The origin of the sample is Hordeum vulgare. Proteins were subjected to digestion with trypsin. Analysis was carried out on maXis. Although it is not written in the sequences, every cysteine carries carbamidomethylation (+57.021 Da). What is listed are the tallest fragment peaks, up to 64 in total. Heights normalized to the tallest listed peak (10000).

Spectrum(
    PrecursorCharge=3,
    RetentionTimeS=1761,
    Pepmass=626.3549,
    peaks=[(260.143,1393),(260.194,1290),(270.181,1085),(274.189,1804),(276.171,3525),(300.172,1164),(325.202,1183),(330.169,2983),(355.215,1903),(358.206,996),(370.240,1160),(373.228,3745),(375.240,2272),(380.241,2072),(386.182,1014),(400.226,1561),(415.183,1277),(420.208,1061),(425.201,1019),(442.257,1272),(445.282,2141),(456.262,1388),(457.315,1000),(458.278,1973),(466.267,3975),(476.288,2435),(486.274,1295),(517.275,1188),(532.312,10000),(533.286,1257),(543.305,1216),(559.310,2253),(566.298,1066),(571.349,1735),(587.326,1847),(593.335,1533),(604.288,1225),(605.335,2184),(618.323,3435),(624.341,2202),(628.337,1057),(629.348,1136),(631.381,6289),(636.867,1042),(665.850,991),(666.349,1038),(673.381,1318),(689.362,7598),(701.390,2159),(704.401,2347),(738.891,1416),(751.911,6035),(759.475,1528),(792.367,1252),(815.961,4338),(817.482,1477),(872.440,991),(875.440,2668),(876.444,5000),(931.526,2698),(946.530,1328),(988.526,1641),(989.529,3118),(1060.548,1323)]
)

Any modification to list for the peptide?
The answer is no.

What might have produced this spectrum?
VFKTEVLEGDKVSGQLK, 0.99

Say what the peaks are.
260.194: y2+
445.282: y4+
532.312: y5+
631.381: y6+
759.475: y7+
380.241: y7++
931.526: y9+
466.267: y9++
587.326: y11++
636.867: y12++
701.390: y13++
751.911: y14++
815.961: y15++
593.335: y16+++
375.240: b3+
476.288: b4+
605.335: b5+
704.401: b6+
817.482: b7+
946.530: b8+
673.381: b12++
458.278: b4-H2O+
276.171: internal-FK
330.169: internal-TEV
415.183: internal-LEGD